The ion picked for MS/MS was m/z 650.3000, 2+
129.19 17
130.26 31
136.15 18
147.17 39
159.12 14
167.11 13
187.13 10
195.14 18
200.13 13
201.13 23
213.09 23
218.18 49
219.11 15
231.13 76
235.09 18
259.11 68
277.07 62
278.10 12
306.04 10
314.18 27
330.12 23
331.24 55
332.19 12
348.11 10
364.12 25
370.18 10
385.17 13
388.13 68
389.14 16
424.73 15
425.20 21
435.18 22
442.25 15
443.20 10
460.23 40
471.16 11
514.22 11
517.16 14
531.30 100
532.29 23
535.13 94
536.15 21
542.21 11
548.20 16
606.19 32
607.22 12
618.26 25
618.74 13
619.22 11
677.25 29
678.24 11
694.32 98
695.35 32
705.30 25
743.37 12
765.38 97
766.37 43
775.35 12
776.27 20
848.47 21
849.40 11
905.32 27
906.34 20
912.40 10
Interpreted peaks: 136.15 is imm(Y); 147.17 is y1; 200.13 is y2-H2O; 201.13 is y2-NH3; 218.18 is y2; 231.13 is a2; 259.11 is b2; 314.18 is y3-NH3; 331.24 is y3; 370.18 is b3-H2O; 388.13 is b3; 389.14 is b3 isotope; 442.25 is y4-H2O; 460.23 is y4; 514.22 is y5-NH3; 517.16 is b4-H2O; 531.30 is y5; 532.29 is y5 isotope; 535.13 is b4; 536.15 is b4 isotope; 606.19 is b5; 607.22 is b5 isotope; 694.32 is y6; 695.35 is y6 isotope; 765.38 is y7; 766.37 is y7 isotope; 912.40 is y8
Suggested sequence: (pyro)-QFEM(ox)AYAELAK - 0.99
PTMs: cyclisation to pyroglutamate on the N-terminus and oxidation on M4
Chemical formula: C59H86N12O19S
Theoretical neutral mass: 1298.5853 Da
Mass error: +0.1 ppm
Bond coverage: 9 of 10
Protein: 5-methyltetrahydropteroyltriglutamate--homocysteine methyltransferase (metE, Q117R7)
Taxon: Trichodesmium erythraeum
Precursor neutral mass: 1298.585 Da

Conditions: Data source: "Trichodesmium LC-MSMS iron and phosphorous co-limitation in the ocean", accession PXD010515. Sample: Trichodesmium erythraeum IMS101. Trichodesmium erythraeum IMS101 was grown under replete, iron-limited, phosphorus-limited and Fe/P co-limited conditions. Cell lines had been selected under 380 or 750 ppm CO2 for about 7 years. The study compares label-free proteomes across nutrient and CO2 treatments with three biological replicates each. Proteins were proteolysed with trypsin. The data come from Orbitrap Fusion. Expect fragment mass errors of up to 0.5 m/z.